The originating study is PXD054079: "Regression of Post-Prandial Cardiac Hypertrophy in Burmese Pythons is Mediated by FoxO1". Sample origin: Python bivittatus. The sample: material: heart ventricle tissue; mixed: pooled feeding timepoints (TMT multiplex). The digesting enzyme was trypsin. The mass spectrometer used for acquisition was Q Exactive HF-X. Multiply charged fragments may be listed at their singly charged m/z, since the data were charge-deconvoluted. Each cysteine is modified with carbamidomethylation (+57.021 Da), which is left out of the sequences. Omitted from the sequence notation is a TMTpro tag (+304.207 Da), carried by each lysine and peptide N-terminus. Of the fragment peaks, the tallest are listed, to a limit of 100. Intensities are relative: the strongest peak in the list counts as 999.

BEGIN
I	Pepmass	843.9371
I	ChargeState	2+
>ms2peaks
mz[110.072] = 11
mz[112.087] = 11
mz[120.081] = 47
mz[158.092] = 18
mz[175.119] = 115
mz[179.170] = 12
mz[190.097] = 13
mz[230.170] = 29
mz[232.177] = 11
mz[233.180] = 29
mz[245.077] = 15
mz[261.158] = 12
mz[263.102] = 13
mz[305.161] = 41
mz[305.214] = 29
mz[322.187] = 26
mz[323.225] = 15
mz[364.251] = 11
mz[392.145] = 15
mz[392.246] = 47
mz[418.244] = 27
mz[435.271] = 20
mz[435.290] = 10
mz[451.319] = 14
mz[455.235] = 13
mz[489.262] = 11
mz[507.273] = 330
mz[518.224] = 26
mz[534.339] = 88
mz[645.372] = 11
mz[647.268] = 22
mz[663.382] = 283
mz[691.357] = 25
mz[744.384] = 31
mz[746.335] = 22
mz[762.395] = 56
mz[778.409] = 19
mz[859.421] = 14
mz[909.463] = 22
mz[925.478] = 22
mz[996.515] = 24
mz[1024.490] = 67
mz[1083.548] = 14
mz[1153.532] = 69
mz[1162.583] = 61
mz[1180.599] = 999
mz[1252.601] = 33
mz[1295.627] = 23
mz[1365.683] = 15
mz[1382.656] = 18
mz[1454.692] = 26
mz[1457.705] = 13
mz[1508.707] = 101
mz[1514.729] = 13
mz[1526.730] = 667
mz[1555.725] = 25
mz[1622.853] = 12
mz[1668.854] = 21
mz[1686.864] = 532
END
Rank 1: SDPSAFDEVLFR
Estimated probability: 0.99
Mods: only the fixed ones | Elemental formula: C70[13C]7H116N16[15N]2O24 | Monoisotopic mass: 1685.8585 Da | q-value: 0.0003
Marked peaks:
immonium R-17: 112.087
immonium F: 120.081
y1-17: 158.092
y1: 175.119
internal DE: 245.077
internal LF: 261.158
internal FD: 263.102
y2-17: 305.161
cleaved tag: 305.214
y2: 322.187
a1: 364.251
internal FDE: 392.145
b1: 392.246
y3-17: 418.244
y3: 435.271
b2-18: 489.262
b2: 507.273
internal PSAFD: 518.224
y4: 534.339
y5-18: 645.372
internal PSAFDE: 647.268
y5: 663.382
b4: 691.357
b5-18: 744.384
b5: 762.395
y6: 778.409
b6: 909.463
y7: 925.478
y8: 996.515
b7: 1024.490
y9: 1083.548
b8: 1153.532
y10-18: 1162.583
y10: 1180.599
b9: 1252.601
y11: 1295.627
b10: 1365.683
precursor: 1686.864